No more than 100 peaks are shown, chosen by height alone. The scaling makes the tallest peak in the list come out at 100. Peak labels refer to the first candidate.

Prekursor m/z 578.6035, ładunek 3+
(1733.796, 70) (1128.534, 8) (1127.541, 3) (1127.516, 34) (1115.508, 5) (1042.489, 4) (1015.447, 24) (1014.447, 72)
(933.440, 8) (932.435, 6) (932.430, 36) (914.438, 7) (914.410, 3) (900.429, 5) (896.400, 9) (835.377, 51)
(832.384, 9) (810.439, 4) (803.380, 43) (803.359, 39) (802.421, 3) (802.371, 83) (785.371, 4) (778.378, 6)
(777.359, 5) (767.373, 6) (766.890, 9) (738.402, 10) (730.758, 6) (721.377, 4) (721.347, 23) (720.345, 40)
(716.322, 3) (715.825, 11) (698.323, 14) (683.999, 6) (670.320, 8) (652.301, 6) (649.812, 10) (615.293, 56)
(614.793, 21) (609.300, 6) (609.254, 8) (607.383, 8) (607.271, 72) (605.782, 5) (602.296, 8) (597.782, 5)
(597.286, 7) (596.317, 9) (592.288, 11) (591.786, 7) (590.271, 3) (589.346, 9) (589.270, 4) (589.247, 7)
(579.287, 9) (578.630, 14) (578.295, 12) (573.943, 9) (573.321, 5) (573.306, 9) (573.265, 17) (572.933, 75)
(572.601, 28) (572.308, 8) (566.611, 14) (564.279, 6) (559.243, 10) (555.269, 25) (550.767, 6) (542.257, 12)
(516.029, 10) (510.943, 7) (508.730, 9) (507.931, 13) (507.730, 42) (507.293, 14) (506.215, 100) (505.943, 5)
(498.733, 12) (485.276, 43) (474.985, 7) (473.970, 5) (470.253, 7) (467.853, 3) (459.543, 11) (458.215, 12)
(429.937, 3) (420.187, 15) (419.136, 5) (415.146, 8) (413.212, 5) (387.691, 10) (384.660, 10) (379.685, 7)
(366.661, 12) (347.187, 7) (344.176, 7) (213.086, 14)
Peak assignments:
ion	m/z
y(4)	506.215
y(5) +T	607.271
y(6) +L	720.345
y(7) +D	835.377
y(8) +P	932.430
b(4)	485.276
b(5) +S	572.308
b(6)++ +D	344.176
b(7) +D	802.371
b(9) +PD	1014.447
b(9)++	507.730
b(10) +L	1127.541
b(10)++	564.279
b(11)++ +T	614.793
b(13)++ +SD	715.825
y(5)-H2O	589.247
y(8)-H2O	914.410
y(8)-NH3++	458.215
b(6)-NH3	670.320
b(10)-H2O++	555.269
b(11)-H2O++	605.782
precursor-H2O+++	572.601
precursor-NH3+++	572.933
precursor	1733.796
DP internal	213.086
SDDP internal	415.146
precursor-NH3+++ isotope	573.265
b(13)++ isotope	716.322
y(6) isotope	721.347
b(7) isotope	803.380
y(8) isotope	933.440
b(9) isotope	1015.447
What it could be:
1) NRITSDDPDLTSDER, probability 50%
2) NRLTSDDPDLTSDER, probability 50%
Mass alone cannot separate the I and L versions.

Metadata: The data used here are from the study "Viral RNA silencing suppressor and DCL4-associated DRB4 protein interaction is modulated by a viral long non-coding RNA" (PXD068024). The sample under study is from Nicotiana benthamiana. Recorded for this sample: material: leaf; treatment: TurboID-EYFP-p14 (bait); extract: streptavidin enrichment of biotinylated proteins; dose: 200 µM biotin; time: 40 h post-infiltration plus 6 h biotin; method: timsTOF Pro 2, DDA. Digested with trypsin.